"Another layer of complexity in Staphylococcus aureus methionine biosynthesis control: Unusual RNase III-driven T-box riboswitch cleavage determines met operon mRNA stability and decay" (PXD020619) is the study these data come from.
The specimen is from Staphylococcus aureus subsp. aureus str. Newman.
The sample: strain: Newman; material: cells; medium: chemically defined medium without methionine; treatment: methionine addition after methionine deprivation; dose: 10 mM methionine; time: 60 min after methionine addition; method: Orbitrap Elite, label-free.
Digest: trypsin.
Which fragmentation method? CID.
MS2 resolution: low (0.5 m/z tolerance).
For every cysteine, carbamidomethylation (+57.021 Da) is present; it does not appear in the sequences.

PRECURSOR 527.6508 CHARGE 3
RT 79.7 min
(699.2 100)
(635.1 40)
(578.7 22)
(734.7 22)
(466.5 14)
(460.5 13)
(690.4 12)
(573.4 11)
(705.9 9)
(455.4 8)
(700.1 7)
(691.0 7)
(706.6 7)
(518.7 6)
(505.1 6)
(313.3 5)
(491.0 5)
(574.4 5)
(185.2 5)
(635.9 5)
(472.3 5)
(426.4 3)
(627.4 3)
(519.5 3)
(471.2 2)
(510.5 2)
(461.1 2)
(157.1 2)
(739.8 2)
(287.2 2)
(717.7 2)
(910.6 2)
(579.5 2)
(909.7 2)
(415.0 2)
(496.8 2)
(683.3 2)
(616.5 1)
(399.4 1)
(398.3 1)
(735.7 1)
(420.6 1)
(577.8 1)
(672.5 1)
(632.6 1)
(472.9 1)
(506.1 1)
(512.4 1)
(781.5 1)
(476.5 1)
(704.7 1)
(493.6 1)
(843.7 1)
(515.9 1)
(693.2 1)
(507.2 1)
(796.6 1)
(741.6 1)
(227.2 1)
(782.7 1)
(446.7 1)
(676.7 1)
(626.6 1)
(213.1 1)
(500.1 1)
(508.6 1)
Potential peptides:
  LAQLVIDRVPSIEK	near certain, 99%
Modifications: none; Calculated monoisotopic mass: 1579.9297 Da; Precursor mass error: +0.5 ppm; Matched intensity: 68%; Bond coverage: 7 of 13; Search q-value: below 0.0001; Organism: Staphylococcus aureus; Observed mass: 1579.931 Da; Order taken from the database: V5-I6, D7-R8, P10-K14
Peaks accounted for: 185.2 b2, 287.2 y5^2, 313.3 b3, 426.4 b4, 455.4 b8^2, 460.5 y12-H2O^3, 466.5 y12^3, 472.3 y8^2, 505.1 b9^2, 573.4 y5, 574.4 y5 iso1, 578.7 y10^2, 635.1 y11^2, 699.2 y12^2, 734.7 y13^2